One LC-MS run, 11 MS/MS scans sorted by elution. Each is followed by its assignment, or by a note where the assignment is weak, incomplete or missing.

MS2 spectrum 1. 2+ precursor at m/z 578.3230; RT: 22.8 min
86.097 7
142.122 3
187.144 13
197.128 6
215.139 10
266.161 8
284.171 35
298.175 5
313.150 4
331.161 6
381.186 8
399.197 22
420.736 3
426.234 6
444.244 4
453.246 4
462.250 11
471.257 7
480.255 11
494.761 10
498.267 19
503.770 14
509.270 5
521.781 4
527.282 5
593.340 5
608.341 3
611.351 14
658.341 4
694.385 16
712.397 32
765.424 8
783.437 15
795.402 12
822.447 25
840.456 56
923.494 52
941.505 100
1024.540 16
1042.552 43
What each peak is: imm L/I at 86.10; a2 at 187.14; b2-H2O at 197.13; b2 at 215.14; y2-H2O at 266.16; y2 at 284.17; b3-H2O at 298.18; int TTGA at 331.16; y3-H2O at 381.19; y3 at 399.20; y8(2+) at 420.74; b5-H2O at 426.23; b5 at 444.24; y9-H2O(2+) at 462.25; y9(2+) at 471.26; y4-H2O at 480.26; y4 at 498.27; y10(2+) at 521.78; b6-H2O at 527.28; y5 at 611.35; y6-H2O at 694.39; y6 at 712.40; y7-H2O at 765.42; y7 at 783.44; y8-H2O at 822.45; y8 at 840.46; y9-H2O at 923.49; y9 at 941.51; y10-H2O at 1024.54; y10 at 1042.55
Candidates, best first:
  ITTGATIVN[+0.9840]HK, probability 99%
Theoretical neutral mass: 1154.6295 Da

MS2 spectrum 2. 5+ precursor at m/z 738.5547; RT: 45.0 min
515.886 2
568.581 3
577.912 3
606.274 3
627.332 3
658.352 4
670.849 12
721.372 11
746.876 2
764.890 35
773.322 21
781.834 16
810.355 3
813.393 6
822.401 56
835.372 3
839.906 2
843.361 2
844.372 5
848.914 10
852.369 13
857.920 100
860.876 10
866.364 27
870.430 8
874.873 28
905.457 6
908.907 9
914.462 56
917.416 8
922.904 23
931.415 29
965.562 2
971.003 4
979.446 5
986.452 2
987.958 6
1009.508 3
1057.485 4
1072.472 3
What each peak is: y11(2+) at 627.33; y6 at 658.35; y12(2+) at 670.85; y13(2+) at 721.37; y14(2+) at 764.89; b12-NH3(2+) at 773.32; b12(2+) at 781.83; y15-H2O(2+) at 813.39; y15(2+) at 822.40; y16-H2O(2+) at 848.91; y16(2+) at 857.92; b13-NH3(2+) at 866.36; y8 at 870.43; b13(2+) at 874.87; y17-H2O(2+) at 905.46; y17(2+) at 914.46; b14-NH3(2+) at 922.90; b14(2+) at 931.42; y18(2+) at 971.00; b15-NH3(2+) at 979.45; b15(2+) at 987.96; y9-NH3 at 1009.51; b8 at 1072.47
Candidates, best first:
  [+57.0215]-QDFNHVHHHHTDWIIADSTSNIRPDELSGPR, probability 5%
  QDFNH[+57.0215]VHHHHTDWIIADSTSNIRPDELSGPR, probability 5%
  QDFNHVH[+57.0215]HHHTDWIIADSTSNIRPDELSGPR, probability 5%
  QDFNHVHH[+57.0215]HHTDWIIADSTSNIRPDELSGPR, probability 5%
Localization is not certain.

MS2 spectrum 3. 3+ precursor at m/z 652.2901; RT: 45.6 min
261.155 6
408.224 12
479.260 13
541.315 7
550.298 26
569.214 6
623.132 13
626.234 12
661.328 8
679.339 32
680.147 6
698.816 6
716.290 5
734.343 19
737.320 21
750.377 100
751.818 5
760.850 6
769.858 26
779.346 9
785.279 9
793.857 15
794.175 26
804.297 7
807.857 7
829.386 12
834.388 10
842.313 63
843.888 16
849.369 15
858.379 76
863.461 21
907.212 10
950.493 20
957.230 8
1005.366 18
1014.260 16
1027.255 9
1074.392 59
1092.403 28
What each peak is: y2 at 261.16; y3 at 408.22; y4 at 479.26; y5 at 550.30; b5 at 626.23; y6-H2O at 661.33; y6 at 679.34; y7 at 750.38; b7 at 842.31; y8 at 863.46; y9 at 950.49; b8 at 1005.37; b9-H2O at 1074.39; b9 at 1092.40
Candidates, best first:
  H[+57.0215]MNADTDYSIAEAAFNK, probability 30%
  [+57.0215]-HMNADTDYSIAEAAFNK, probability 15%
  HMNAD[+57.0215]TDYSIAEAAFNK, probability 10%
  HMNADTD[+57.0215]YSIAEAAFNK, probability 10%
Localization is not certain.

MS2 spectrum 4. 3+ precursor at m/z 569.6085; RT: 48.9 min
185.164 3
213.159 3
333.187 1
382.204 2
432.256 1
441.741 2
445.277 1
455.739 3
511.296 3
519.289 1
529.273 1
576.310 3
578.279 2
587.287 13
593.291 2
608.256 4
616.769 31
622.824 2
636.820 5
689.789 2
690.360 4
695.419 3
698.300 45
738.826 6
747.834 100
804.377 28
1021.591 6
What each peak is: a2 at 185.16; b2 at 213.16; y3 at 333.19; y4 at 432.26; y5 at 519.29; y6 at 576.31; y11-NH3(2+) at 608.26; y11(2+) at 616.77; y12-NH3(2+) at 689.79; y12(2+) at 698.30; y13-H2O(2+) at 738.83; y13(2+) at 747.83; y14(2+) at 804.38
Candidates, best first:
  VLVYPYMENGSVASR + a sodium ion in place of a proton (+21.982 Da) (site open), probability 90%

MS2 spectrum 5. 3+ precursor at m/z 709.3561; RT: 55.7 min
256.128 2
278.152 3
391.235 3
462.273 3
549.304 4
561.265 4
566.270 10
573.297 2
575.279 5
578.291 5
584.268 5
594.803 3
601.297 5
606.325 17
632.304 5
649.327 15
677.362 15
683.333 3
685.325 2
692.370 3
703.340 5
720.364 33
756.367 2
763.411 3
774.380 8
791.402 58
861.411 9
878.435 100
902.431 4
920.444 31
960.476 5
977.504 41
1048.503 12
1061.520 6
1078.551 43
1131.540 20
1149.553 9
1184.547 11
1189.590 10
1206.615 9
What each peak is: b2-NH3 at 256.13; y2 at 278.15; y3 at 391.24; y4 at 462.27; y5 at 549.30; b5-NH3 at 561.27; b11-H2O(2+) at 566.27; b11(2+) at 575.28; b5 at 578.29; y12-H2O(2+) at 594.80; y6 at 606.33; b6-NH3 at 632.30; b6 at 649.33; y7 at 677.36; a7 at 692.37; b7 at 720.36; a8 at 763.41; b8-NH3 at 774.38; b8 at 791.40; y9-NH3 at 861.41; y9 at 878.44; b9-H2O at 902.43; b9 at 920.44; y10-NH3 at 960.48; y10 at 977.50; b10 at 1048.50; y11-NH3 at 1061.52; y11 at 1078.55; b11-H2O at 1131.54; b11 at 1149.55; y12-NH3 at 1189.59; y12 at 1206.62
Candidates, best first:
  SK[+57.0215]SAFAAAEQTVSNAGSAIMK, probability 55%
  [+57.0215]-SKSAFAAAEQTVSNAGSAIMK, probability 20%
Localization is not certain.

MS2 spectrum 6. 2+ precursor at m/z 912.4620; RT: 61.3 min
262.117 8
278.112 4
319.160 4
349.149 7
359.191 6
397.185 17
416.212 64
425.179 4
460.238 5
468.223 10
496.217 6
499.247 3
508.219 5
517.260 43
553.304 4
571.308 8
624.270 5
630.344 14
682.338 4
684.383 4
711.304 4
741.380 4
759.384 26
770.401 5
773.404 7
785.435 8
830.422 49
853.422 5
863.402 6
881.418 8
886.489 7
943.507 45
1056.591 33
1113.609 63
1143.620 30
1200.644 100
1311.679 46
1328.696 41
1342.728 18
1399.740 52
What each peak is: b3 at 262.12; int GGY at 278.11; y2 at 319.16; int GGYA at 349.15; a4 at 397.19; y3 at 416.21; b4 at 425.18; a5 at 468.22; b5 at 496.22; y4-H2O at 499.25; y4 at 517.26; b6 at 624.27; y5 at 630.34; b7 at 711.30; y6-H2O at 741.38; y6 at 759.38; y7 at 830.42; a9 at 853.42; b9-H2O at 863.40; b9 at 881.42; y8 at 943.51; y9 at 1056.59; y10 at 1113.61; y11 at 1200.64; y12-NH3 at 1311.68; y12 at 1328.70; y13 at 1399.74
Candidates, best first:
  FGGYAQSGLLAEITPD[+57.0215]K, probability 55%
  FGGYAQSGLLAEITPDK[+57.0215], probability 20%
Localization is not certain.

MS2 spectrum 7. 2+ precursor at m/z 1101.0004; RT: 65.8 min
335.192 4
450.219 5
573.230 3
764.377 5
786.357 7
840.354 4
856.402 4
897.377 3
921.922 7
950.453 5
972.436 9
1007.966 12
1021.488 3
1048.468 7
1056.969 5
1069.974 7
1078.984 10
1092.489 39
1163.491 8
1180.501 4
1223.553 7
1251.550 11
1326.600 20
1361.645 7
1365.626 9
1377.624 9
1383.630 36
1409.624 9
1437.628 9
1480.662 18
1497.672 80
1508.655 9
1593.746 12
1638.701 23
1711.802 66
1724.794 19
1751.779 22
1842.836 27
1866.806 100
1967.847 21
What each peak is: nothing assigned
Candidates, best first: no reliable match

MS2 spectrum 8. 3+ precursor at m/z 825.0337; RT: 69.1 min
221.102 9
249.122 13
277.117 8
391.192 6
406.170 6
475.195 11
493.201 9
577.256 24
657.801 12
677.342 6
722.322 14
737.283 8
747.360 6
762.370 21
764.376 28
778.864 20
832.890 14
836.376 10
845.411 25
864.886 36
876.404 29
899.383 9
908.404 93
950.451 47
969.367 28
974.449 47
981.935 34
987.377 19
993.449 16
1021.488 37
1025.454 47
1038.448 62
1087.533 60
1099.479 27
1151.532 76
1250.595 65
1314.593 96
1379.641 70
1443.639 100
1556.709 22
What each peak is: a2 at 249.12; b2 at 277.12; y3 at 391.19; b3-H2O at 406.17; b4-H2O at 493.20; y5 at 577.26; y10(2+) at 657.80; y11(2+) at 722.32; y6 at 762.37; y12(2+) at 778.86; y14-CH4SO(2+) at 832.89; y13(2+) at 836.38; y7-CH4SO at 845.41; y14(2+) at 864.89; y15-CH4SO(2+) at 876.40; y15(2+) at 908.40; y8-CH4SO at 974.45; y16(2+) at 981.94; y17-CH4SO(2+) at 993.45; y17(2+) at 1025.45; y8 at 1038.45; y9-CH4SO at 1087.53; y9 at 1151.53; y10-CH4SO at 1250.60; y10 at 1314.59; y11-CH4SO at 1379.64; y11 at 1443.64; y12 at 1556.71
Candidates, best first:
  EFFSFSGDIEYLEM[+15.9949]K[+57.0215]GESER, probability 70%

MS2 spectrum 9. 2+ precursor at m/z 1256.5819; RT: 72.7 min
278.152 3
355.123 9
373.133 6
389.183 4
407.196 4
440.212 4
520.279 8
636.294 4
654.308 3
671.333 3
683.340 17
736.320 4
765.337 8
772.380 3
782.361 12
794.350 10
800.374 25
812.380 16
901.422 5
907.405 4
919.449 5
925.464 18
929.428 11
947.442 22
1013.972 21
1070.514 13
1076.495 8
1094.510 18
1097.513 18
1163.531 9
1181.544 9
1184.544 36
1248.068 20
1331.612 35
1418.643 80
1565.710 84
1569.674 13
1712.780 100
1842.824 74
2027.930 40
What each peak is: y2 at 278.15; b3-H2O at 355.12; b3 at 373.13; y3-H2O at 389.18; y3 at 407.20; y4 at 520.28; b5-NH3 at 654.31; b5 at 671.33; y5 at 683.34; a6 at 772.38; b6-H2O at 782.36; b13(2+) at 794.35; b6 at 800.37; y6 at 812.38; a7 at 919.45; y7 at 925.46; b7-H2O at 929.43; b7 at 947.44; y16(2+) at 1013.97; y17(2+) at 1070.51; b8-H2O at 1076.50; b8 at 1094.51; y9 at 1097.51; b9-H2O at 1163.53; b9 at 1181.54; y10 at 1184.54; p-NH3(2+) at 1248.07; y11 at 1331.61; y12 at 1418.64; y13 at 1565.71; b13-H2O at 1569.67; y14 at 1712.78
Candidates, best first:
  EQDIK[+57.0215]EFFSFSGDIEYLEMK, probability 75%

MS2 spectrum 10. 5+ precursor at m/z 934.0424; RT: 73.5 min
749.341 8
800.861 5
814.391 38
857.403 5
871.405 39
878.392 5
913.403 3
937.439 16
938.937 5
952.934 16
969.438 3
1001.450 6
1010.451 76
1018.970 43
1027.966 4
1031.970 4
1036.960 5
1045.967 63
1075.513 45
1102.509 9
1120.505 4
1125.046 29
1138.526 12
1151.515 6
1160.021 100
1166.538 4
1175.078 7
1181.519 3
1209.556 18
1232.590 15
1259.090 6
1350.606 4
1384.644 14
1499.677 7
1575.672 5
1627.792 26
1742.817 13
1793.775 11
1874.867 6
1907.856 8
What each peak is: b13(2+) at 749.34; b15(2+) at 871.41; y16(2+) at 937.44; b16(2+) at 952.93; b17(2+) at 1010.45; y17(2+) at 1018.97; b18-H2O(2+) at 1036.96; b18(2+) at 1045.97; y18(2+) at 1075.51; b19(2+) at 1102.51; y19(2+) at 1125.05; b10 at 1138.53; b20-NH3(2+) at 1151.52; b20(2+) at 1160.02; b21(2+) at 1209.56; b22(2+) at 1259.09; b12 at 1350.61; y14 at 1627.79; y15 at 1742.82; b33-H2O(2+) at 1907.86
Candidates, best first:
  TYLNGDHVTHPDFMLYDALDVVLYMDPM[+15.9949]CLDAFPKLVCFK, probability 85%
Theoretical neutral mass: 4665.1802 Da

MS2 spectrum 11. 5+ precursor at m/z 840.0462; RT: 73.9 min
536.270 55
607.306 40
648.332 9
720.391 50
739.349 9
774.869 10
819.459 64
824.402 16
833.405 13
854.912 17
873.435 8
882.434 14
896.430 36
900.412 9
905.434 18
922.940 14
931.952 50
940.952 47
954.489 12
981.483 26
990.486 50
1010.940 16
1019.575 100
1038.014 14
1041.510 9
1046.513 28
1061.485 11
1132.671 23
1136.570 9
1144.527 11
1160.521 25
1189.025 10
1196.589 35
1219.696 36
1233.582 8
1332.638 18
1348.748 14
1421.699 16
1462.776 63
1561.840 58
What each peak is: y4 at 536.27; y5 at 607.31; b6 at 648.33; y6 at 720.39; y7 at 819.46; b15(2+) at 854.91; b16-H2O(2+) at 896.43; b16(2+) at 905.43; b17-H2O(2+) at 931.95; b17(2+) at 940.95; b18-H2O(2+) at 981.48; b18(2+) at 990.49; y9 at 1019.58; b19-H2O(2+) at 1038.01; b10 at 1196.59; y11 at 1219.70; b12 at 1421.70; y13 at 1462.78; y14 at 1561.84
Candidates, best first:
  SQVAYVTFK[+57.0215]DPQSAETAVLLSGATIVDQSISIVLAPEYK, probability 30%
  SQVAYVTFKD[+57.0215]PQSAETAVLLSGATIVDQSISIVLAPEYK, probability 5%
Localization is not certain.

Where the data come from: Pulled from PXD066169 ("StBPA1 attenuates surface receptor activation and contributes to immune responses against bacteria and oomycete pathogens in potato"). Sample from Solanum tuberosum. GST-StBPA incubated with MBP-StBAK1 kinase domain (30°C, 40 min); FASP digestion with DTT/IAM and trypsin; nanoAcquity nanoLC on a C18 column with a 65 min gradient; Q Exactive, data-dependent top-10 MS/MS. Conditions of this sample: material: recombinant protein (GST-StBPA) in vitro kinase reaction; treatment: MBP-StBAK1 kinase domain. Proteolytic enzyme: trypsin. Source instrument: Q Exactive.